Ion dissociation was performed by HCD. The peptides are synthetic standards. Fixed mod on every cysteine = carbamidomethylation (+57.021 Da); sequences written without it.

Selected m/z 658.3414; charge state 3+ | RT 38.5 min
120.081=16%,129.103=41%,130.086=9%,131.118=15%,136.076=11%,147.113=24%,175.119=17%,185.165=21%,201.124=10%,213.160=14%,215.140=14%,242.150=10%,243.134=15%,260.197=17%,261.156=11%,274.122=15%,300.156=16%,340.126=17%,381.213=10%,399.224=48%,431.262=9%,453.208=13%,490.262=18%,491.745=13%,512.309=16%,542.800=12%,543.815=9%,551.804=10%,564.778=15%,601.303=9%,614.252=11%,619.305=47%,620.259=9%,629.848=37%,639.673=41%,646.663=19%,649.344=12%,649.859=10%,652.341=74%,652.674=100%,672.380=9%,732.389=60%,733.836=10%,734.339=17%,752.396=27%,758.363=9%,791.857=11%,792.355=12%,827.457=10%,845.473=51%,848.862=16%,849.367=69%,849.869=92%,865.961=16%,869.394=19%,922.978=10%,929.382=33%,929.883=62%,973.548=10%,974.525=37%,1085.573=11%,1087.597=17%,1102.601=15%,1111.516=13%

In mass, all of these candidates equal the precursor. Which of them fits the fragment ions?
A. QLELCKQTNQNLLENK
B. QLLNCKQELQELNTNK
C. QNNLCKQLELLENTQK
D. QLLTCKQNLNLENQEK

Candidate C: QNNLCKQLELLENTQK. Counting the matched b and y ions gives 5 for A, 4 for B, 13 for C and 3 for D.

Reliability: 99%
Labelled peaks: 652.67 is parent-H2O^3+i; 652.34 is parent-H2O^3; 732.39 is y6; 845.47 is y7; 619.31 is y5; 129.10 is y1-H2O; 974.53 is y8; 752.40 is y12^2; 147.11 is y1; 869.39 is b7-NH3; 490.26 is y4; 1087.60 is y9; 340.13 is b3-NH3; 865.96 is y14^2; 243.13 is int LE; 564.78 is b9^2; 274.12 is int LC; 215.14 is int LE-CO; 1111.52 is b9-NH3; 491.75 is b8-NH3^2; 453.21 is b4-NH3; 922.98 is y15^2; 827.46 is y7-H2O; 242.15 is int QL; 758.36 is b6; 672.38 is y11^2; 130.09 is y1-NH3